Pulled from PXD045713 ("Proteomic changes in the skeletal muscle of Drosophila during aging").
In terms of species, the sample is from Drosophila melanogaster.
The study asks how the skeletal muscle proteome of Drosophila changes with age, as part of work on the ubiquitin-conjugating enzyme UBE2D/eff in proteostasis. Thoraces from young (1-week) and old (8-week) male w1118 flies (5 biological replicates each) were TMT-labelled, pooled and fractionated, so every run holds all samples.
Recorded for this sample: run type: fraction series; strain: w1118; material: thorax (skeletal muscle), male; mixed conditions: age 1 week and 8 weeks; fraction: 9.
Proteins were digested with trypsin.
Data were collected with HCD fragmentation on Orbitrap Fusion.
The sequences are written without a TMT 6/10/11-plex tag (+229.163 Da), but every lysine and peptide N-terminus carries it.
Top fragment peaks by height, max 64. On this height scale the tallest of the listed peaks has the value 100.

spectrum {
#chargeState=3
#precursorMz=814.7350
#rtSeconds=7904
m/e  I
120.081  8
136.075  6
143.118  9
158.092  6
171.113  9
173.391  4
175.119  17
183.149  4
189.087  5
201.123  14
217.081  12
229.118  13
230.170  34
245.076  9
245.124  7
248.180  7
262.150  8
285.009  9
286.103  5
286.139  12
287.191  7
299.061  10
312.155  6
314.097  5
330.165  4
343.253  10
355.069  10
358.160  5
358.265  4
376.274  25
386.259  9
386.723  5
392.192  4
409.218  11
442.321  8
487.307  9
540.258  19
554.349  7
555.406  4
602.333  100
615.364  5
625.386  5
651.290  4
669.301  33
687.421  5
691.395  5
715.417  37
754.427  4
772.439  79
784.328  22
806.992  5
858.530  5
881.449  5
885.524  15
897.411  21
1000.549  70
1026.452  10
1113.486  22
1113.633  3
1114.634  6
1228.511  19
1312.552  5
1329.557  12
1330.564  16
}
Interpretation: GVTDIGLDLTDSEIDEMFSR [99%]
Modifications: only the fixed ones | Formula: C101[13C]4H169N24[15N]O39S | Calculated monoisotopic mass: 2441.1835 Da | Precursor mass error: -0.1 ppm | Share of listed intensity explained: 82% | Bond coverage: 19 of 19 | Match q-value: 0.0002 | From protein: MIP06012p (CG10135, Q9VG26) | Organism: Drosophila melanogaster | Neutral mass: 2441.183 Da
Explained peaks:
  602.33 b4
  772.44 b6
  1000.55 b8
  715.42 b5
  230.17 cleaved tag
  669.30 y5
  784.33 y6
  1113.49 y9
  897.41 y7
  1228.51 y10
  540.26 y4
  175.12 y1
  1330.56 y11 M+1
  885.52 b7
  201.12 internal VT
  229.12 internal DI
  217.08 internal TD
  286.14 internal DIG
  1329.56 y11
  409.22 y3
  1026.45 y8
  386.26 b2
  171.11 internal IG
  487.31 b3
  143.12 internal IG-CO
  245.08 internal DE
  262.15 y2
  120.08 imm. F
  245.12 y2-NH3
  287.19 b1
  312.16 internal TDI-H2O
  158.09 y1-NH3
  358.16 internal EID
  189.09 internal TD-CO
  687.42 a5
  651.29 y5-H2O
  754.43 b6-H2O
  392.19 y3-NH3
  358.27 a2
  330.17 internal TDI
  1113.63 b9